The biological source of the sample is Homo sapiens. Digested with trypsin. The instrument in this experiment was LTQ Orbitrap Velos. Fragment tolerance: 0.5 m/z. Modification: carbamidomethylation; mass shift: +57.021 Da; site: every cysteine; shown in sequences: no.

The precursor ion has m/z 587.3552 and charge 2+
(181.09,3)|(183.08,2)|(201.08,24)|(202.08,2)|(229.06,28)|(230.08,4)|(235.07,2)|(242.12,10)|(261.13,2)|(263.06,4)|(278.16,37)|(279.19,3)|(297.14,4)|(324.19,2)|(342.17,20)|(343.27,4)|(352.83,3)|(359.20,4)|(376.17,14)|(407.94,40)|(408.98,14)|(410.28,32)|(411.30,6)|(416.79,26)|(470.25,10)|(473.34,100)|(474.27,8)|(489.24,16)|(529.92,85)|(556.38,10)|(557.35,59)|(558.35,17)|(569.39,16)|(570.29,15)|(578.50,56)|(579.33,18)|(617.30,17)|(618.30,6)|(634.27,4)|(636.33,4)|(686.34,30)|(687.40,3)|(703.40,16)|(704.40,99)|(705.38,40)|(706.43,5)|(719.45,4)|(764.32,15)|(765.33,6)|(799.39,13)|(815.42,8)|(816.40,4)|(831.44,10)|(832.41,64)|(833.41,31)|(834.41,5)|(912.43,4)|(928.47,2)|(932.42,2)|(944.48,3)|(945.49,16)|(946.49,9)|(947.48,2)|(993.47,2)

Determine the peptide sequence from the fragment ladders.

Precursor neutral mass is 1172.696 Da (m/z 587.3552, charge state 2+).

y ions: C-terminus first, starting mass water plus a proton (19.018):
y ion 181.09: +162.07 = a gap of unknown composition
y ion 278.16: +97.07 = P
y ion 410.28: +132.12 = a gap of unknown composition
y ion 557.35: +147.07 = F
y ion 704.40: +147.05 = F
y ion 832.41: +128.01 = K/Q
y ion 945.49: +113.08 = L/I
MH+ - last y ion: 228.21 = tentatively D + L/I, or E + V, or M + P, or N + N, order unknown

The b series is read from the N-terminus and starts from a proton (1.007):
b2 229.06: +228.05 = tentatively D + L/I, or E + V, or M + P, or N + N, order unknown
b3 342.17: +113.11 = L/I
b4 470.25: +128.08 = K/Q
b5 617.30: +147.05 = F
b6 764.32: +147.02 = F
b8 993.47: +229.15 = tentatively D + N, or K/Q + T, order unknown
From the last b ion up to MH+ less water: 162.22 = a gap of unknown composition

From these steps alone: [gap 228.05]L(K/Q)FF[gap 132.12]P[gap 162.07]. Any L could be I.

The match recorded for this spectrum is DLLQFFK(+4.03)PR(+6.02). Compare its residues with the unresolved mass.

228.05: DL, 228.111 by calculation
132.12: K(+4.03), 132.120 by calculation
162.07: R(+6.02), 162.121 by calculation
Its calculated mass is 1172.695 Da, and the precursor gives 1172.696.

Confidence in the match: confident, 99%
Labelled peaks: 181.09 y1; 201.08 a2; 229.06 b2; 261.13 y2-NH3; 278.16 y2; 324.19 b3-H2O; 342.17 b3; 352.83 y5++; 410.28 y3; 411.30 y3 M+1; 416.79 y6++; 470.25 b4; 473.34 y7++; 529.92 y8++; 557.35 y4; 558.35 y4 M+1; 578.50 p-H2O++; 617.30 b5; 618.30 b5 M+1; 704.40 y5; 705.38 y5 M+1; 764.32 b6; 765.33 b6 M+1; 815.42 y6-NH3; 816.40 y6-NH3 M+1; 832.41 y6; 833.41 y6 M+1; 945.49 y7; 946.49 y7 M+1; 993.47 b8